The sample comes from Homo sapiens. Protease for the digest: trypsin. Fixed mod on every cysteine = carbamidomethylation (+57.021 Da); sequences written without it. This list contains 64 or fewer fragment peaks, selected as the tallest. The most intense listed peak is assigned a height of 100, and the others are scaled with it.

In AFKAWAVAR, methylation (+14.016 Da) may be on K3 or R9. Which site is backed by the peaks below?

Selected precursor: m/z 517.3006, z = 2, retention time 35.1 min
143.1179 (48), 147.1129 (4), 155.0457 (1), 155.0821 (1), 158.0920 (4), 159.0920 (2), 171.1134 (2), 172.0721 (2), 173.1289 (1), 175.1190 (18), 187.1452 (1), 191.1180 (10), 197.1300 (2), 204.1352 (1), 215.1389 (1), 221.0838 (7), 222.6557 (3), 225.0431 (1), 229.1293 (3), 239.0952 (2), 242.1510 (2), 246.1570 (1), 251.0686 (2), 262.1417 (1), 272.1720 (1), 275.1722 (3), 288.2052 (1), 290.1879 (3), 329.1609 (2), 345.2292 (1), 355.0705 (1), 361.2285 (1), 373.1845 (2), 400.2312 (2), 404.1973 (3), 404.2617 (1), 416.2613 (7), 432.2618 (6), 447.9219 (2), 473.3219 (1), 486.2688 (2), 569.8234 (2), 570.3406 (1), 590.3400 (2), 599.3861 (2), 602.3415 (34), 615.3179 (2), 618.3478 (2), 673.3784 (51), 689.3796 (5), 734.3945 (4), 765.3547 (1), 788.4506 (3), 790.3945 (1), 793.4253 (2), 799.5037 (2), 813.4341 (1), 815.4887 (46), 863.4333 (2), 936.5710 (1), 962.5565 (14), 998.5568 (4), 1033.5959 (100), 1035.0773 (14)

There is a fit between y1 at 175.1190, y5 at 602.3415 and y6 at 673.3784 and K3, and none between y1 at 175.1190, y5 at 602.3415 and y6 at 673.3784 and R9. The site is K3, and the peptide is written AFK(me)AWAVAR.

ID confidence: 0.90
Identified fragments: y1 175.1190 | y2 246.1570 | y3 345.2292 | y4 416.2613 | y5 602.3415 | y6 673.3784 | y7 815.4887 | y8 962.5565 | b3 361.2285 | b4 432.2618 | b5 618.3478 | b6 689.3796 | b7 788.4506 | y1-NH3 158.0920 | y2-NH3 229.1293 | a2 191.1180 | prec 1033.5959 | int(AV-CO) 143.1179 | int(AV) 171.1134 | int(AVA) 242.1510 | int(FK(me)) 290.1879 | int(AWA) 329.1609 | immonium W 159.0920